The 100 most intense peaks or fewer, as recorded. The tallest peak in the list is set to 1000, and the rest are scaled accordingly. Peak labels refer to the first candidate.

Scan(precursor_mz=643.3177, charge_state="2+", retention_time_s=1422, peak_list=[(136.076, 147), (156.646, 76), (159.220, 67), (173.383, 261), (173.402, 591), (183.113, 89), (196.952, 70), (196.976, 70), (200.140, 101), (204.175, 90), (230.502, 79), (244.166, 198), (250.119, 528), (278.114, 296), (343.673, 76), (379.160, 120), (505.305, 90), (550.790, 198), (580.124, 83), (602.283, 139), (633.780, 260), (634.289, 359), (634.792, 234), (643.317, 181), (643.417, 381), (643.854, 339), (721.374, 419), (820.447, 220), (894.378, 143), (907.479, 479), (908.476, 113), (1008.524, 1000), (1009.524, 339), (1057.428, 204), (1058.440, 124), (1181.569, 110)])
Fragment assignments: 1008.524: y10 | 250.119: a2 | 907.479: y9 | 721.374: y7 | 634.289: b6-H2O | 1009.524: y10 13C | 278.114: b2 | 820.447: y8 | 643.317: parent(2+) | 136.076: immonium Y | 379.160: b3 | 908.476: y9 13C | 505.305: y5
Peptide: NYTSVSEGLTSK, 0.90
Formula: C54H88N14O22
Theoretical neutral mass: 1284.6198 Da
Error: +0.8 ppm
Protein: Leucine-specific-binding protein (livK, A0A0D8FQH3)
Protein positions: 304-315
Organism: Ferrimicrobium acidiphilum
Peptide ends: one end was not made by the enzyme

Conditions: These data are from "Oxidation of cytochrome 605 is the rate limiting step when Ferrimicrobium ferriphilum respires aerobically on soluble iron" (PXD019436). Source species: Ferrimicrobium acidiphilum DSM 19497. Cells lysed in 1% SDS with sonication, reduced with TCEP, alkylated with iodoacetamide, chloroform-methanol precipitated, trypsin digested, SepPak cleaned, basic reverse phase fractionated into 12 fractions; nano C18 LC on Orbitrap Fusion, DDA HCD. Protease used: trypsin. Fragment spectra were generated by HCD and measured on Orbitrap Fusion.